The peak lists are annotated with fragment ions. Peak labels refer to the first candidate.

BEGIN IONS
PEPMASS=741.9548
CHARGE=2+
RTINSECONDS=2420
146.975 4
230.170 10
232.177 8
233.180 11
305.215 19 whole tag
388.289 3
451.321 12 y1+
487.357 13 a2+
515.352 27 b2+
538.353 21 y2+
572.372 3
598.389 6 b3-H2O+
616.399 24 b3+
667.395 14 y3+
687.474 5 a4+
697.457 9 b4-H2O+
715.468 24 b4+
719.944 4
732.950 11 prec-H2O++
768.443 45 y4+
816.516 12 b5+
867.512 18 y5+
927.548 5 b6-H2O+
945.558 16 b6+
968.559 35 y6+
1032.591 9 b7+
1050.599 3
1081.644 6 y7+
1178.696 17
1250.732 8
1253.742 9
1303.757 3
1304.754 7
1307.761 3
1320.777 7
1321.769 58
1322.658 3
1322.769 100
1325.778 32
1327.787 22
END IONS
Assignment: (tmtpro)-PITVTESK(tmtpro)
Match probability: 99%
Other candidates: none close
Chemical formula: C54[13C]14H117N11[15N]4O20
Theoretical neutral mass: 1481.8950 Da
Mass error: +0.0 ppm
Protein match: VPS35 endosomal protein-sorting factor-like (Vps35l, Q8BWQ6)
Taxon: Mus musculus
Stretches of unproven order: none

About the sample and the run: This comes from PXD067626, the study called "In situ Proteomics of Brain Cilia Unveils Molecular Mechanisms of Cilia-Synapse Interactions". The sample derives from Mus musculus. Recorded for this sample: extract: streptavidin-enriched biotinylated proteins; fraction: fraction 6. Proteins were proteolysed with trypsin. The fragmentation method was HCD.